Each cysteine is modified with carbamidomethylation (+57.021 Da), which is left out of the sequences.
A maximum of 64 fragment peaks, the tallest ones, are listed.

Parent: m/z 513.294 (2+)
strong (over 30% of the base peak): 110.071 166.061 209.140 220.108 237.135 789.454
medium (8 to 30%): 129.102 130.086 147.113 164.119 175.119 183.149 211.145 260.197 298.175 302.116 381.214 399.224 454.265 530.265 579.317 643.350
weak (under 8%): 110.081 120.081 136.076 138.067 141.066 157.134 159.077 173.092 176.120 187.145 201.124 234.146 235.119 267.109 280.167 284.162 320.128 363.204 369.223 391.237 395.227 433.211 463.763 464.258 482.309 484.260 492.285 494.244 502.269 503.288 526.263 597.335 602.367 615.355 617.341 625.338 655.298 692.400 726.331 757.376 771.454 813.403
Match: VHPISTMLK (prob. 50%) / VHPISTMIK (prob. 50%)
The sequence fits with Ile and with Leu.
Precursor neutral mass: 1024.573 Da
Labelled peaks for the leading candidate:
mz,ion
110.07,imm(H)
129.10,y1-H2O
130.09,y1-NH3
147.11,y1
183.15,int. PI-CO
201.12,int. IS
209.14,a2
211.15,int. PI
235.12,int. HP
237.14,b2
260.20,y2
280.17,int. PIS-H2O
298.18,int. PIS
302.12,int. STM-H2O
320.13,int. STM
391.24,y3
395.23,y7^2+
399.22,int. PIST
433.21,int. ISTM
463.76,y8^2+
492.29,y4
530.27,int. PISTM
579.32,y5
617.34,b6-H2O
643.35,int. PISTML
692.40,y6
789.45,y7

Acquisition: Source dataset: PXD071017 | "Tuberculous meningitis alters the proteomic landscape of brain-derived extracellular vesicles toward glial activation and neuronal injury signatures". The biological material was derived from Oryctolagus cuniculus. The protease used was trypsin. Which instrument? Orbitrap Exploris 240.